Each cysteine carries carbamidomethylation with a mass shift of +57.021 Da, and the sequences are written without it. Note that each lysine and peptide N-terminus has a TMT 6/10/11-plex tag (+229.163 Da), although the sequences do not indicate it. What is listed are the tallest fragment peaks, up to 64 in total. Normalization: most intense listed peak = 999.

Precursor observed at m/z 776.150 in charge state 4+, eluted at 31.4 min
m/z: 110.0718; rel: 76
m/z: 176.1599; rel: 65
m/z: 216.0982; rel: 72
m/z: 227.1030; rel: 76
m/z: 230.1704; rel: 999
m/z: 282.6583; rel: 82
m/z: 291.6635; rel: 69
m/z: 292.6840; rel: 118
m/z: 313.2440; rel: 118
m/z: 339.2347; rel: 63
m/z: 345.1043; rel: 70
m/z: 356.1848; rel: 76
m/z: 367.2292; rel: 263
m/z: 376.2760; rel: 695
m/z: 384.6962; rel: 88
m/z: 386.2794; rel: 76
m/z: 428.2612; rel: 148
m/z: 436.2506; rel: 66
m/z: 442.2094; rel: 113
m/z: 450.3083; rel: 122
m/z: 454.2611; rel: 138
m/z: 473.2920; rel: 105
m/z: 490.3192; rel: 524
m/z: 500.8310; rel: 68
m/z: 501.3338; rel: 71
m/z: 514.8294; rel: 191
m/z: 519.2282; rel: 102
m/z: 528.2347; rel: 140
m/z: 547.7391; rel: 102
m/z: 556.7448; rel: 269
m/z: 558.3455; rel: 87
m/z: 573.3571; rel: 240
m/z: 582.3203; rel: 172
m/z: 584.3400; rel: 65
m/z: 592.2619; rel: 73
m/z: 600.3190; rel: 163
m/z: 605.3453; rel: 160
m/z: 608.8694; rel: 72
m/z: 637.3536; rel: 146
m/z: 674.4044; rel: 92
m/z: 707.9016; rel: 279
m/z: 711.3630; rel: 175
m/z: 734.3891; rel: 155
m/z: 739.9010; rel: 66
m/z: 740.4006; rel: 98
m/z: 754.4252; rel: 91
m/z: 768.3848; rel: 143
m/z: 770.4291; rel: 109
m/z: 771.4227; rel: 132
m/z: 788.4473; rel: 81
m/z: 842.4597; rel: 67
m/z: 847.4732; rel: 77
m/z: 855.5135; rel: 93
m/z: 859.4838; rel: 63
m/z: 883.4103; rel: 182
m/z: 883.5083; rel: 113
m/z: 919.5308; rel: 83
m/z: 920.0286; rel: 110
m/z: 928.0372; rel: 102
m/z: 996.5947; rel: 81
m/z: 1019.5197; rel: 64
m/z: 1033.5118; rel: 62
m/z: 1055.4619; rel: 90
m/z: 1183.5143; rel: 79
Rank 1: HSQEGN[+0.9840]GDGAPEKEGLLANTM[+15.9949]NK [secure, 98%]
Elemental formula: C121[13C]12H216N33[15N]3O46S
Calculated mass: 3100.5704 Da
Matched intensity: 68%
Protein: Sodium channel protein type 4 subunit alpha (Scn4a, Q9ER60)
Neutral mass: 3100.571 Da
What each peak is:
- y1, 376.2760
- y2, 490.3192
- y3, 637.3536
- y17^3+, 740.4006
- b1, 367.2292
- b2, 454.2611
- b3, 582.3203
- b3^2+, 291.6635
- b4, 711.3630
- b4^2+, 356.1848
- b5, 768.3848
- b5^2+, 384.6962
- b6, 883.4103
- b6^2+, 442.2094
- b8, 1055.4619
- b8^2+, 528.2347
- b9^2+, 556.7448
- b10, 1183.5143
- b10^2+, 592.2619
- b16^2+, 1033.5118
- y2-NH3, 473.2920
- y3-CH4SO, 573.3571
- y4-CH4SO, 674.4044
- y5-CH4SO, 788.4473
- y6-CH4SO, 859.4838
- b2-H2O, 436.2506
- b3-H2O^2+, 282.6583
- b8-H2O^2+, 519.2282
- b9-H2O^2+, 547.7391
- a1, 339.2347
- int SQ, 216.0982
- int PE, 227.1030
- int GN[+0.9840]GD, 345.1043
- int PEKEG, 770.4291
- int PEKEGL, 883.5083
- immonium H, 110.0718
- whole tag, 230.1704

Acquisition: Derived from Mus musculus. Conditions of this sample: strain: C57BL/6 background; material: tibialis anterior muscle; health: mixed: healthy and Duchenne muscular dystrophy models; time: 80 weeks of age; multiplexed genotypes: wild type, mdx, mdx52 (3 mice each); fraction: IEF fraction 46. The proteins had been digested by trypsin. Mass spectrometer Q Exactive, fragmentation HCD.